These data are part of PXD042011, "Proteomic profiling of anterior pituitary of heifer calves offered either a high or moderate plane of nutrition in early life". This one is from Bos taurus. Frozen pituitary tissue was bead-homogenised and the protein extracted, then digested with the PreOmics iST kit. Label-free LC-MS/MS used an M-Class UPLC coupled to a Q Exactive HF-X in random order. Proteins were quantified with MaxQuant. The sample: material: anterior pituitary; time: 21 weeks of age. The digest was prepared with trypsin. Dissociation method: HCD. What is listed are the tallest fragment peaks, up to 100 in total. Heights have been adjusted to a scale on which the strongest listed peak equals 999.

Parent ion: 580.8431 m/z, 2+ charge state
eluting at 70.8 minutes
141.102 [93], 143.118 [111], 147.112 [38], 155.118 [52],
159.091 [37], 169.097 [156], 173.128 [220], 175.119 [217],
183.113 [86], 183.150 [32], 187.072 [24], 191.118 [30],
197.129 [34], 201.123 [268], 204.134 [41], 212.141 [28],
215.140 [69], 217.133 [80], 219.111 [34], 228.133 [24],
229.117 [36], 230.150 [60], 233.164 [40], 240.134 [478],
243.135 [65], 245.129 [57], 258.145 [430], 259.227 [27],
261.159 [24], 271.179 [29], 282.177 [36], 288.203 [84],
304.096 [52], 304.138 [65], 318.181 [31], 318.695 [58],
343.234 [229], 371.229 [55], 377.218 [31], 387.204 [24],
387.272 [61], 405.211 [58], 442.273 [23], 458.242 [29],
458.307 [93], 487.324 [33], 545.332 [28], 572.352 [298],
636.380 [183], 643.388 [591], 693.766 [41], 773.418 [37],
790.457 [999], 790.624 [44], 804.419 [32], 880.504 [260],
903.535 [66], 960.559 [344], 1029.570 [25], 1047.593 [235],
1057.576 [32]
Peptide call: LSGLFANAVLR
ID confidence: 0.99
Modified residues: none; Calculated monoisotopic mass: 1159.6713 Da; Matched intensity: 71%; Cleavages seen: 10 of 10; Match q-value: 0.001; Precursor neutral mass: 1159.672 Da; Peptide ends: one end was not made by the enzyme; Stretches of unproven order: none
Fragment ions: y7 (790.457), y6 (643.388), b3-H2O (240.134), b3 (258.145), y9 (960.559), y5 (572.352), b2 (201.123), y10 (1047.593), a4 (343.234), a2 (173.128), y1 (175.119), y4 (458.307), b2-H2O (183.113), y2 (288.203), y8 (903.535), y3 (387.272), a3 (230.150), internal SGLF (405.211), b4 (371.229), internal LF-CO (233.164), internal FA (219.111), internal GLF (318.181), internal FA-CO (191.118), y2-NH3 (271.179), internal LF (261.159)